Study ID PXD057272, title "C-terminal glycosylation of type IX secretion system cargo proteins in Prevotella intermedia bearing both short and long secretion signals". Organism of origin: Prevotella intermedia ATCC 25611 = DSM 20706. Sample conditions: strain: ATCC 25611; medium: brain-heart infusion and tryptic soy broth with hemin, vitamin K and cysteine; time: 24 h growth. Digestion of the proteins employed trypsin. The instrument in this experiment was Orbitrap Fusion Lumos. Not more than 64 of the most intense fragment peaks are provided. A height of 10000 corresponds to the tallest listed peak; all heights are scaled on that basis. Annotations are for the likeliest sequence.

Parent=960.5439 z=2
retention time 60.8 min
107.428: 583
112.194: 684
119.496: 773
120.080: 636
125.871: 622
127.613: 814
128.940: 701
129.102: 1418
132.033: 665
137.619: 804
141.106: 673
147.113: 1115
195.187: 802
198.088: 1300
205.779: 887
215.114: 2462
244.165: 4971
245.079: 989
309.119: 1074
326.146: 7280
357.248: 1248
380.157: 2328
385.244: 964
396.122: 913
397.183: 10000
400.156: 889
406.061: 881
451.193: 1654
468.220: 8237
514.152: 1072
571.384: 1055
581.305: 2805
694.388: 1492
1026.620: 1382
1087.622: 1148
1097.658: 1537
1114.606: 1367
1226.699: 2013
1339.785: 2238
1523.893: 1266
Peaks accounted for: 129.102 y1-18, 147.113 y1, 198.088 b2, 244.165 y2, 309.119 b3-17, 326.146 b3, 357.248 y3, 380.157 b4-17, 385.244 int(AVTI), 397.183 b4, 451.193 b5-17, 468.220 b5, 571.384 y5, 581.305 b6, 694.388 b7, 1026.620 y10, 1097.658 y11, 1226.699 y12, 1339.785 y13, 1523.893 y15
First choice: [Delta:H(2)C(2)]-NGQAALIEAGEVAVTIIPK (85%) or none of these (15%)
Theoretical neutral mass: 1919.0728 Da
Precursor mass error: +0.2 ppm
Cleavages seen: 12 of 18
Observed mass: 1919.073 Da